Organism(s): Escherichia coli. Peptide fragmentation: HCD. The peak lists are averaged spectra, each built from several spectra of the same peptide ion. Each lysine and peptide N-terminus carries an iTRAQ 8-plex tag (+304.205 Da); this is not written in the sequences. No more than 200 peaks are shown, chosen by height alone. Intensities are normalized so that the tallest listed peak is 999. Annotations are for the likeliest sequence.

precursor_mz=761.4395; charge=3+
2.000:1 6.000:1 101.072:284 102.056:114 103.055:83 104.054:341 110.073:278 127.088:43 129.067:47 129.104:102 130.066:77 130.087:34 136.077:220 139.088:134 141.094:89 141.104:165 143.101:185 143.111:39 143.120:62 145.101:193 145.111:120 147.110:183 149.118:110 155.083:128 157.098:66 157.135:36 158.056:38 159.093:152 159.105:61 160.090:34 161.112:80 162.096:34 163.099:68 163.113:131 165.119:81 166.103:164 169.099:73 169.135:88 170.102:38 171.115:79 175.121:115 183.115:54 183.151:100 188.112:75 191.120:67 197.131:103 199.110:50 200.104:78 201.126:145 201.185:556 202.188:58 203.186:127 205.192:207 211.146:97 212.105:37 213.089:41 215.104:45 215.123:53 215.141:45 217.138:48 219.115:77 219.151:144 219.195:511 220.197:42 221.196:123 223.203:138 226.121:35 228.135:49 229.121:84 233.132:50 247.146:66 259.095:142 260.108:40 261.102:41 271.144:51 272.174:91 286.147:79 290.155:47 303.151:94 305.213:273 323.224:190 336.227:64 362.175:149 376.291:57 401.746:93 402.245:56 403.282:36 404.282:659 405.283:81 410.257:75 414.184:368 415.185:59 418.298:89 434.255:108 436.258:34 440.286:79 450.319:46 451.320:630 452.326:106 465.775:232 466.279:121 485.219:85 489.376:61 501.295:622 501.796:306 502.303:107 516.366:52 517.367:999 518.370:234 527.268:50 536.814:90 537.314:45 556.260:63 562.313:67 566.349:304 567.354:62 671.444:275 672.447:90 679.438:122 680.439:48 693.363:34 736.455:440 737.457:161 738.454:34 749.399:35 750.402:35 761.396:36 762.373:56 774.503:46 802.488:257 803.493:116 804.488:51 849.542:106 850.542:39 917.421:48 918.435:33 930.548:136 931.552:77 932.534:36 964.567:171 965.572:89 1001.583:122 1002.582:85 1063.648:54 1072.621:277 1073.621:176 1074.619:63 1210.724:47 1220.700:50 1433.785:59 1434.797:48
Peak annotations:
451.320  y1
566.349  y2
679.438  y3
736.455  y4
849.542  y5
964.567  y6
1063.648  y7
1210.724  y8
404.282  b1
517.367  b2
671.444  b4
802.488  b5
930.548  b6
1001.583  b7
1072.621  b8
1433.785  b11
376.291  a1
489.376  a2
271.144  internal-QAA
290.155  internal-AAF
362.175  internal-FVD
414.184  internal-PGMQ
485.219  internal-PGMQA
556.260  internal-PGMQAA
101.072  Imm-Q
104.054  Imm-M
305.213  intact tag
405.283  b1+i
415.185  internal-PGMQ+i
452.326  y1+i
518.370  b2+i
567.354  y2+i
672.447  b4+i
680.439  y3+i
737.457  y4+i
738.454  y4+2i
803.493  b5+i
804.488  b5+2i
850.542  y5+i
931.552  b6+i
965.572  y6+i
1002.582  b7+i
1073.621  b8+i
1074.619  b8+2i
1434.797  b11+i
Suggested sequence: VLPGMQAAFVDIGLDK
ID confidence: confident, 99%
Next best: n/a
Monoisotopic mass: 2281.2965 Da; Share of listed intensity explained: 43%; Cleavages seen: 14 of 15; Protein: Ribonuclease G (rng, P0A9J0); Position in protein: 49-64; Protein's organism: Escherichia coli; Order not shown by the fragments: P3-G4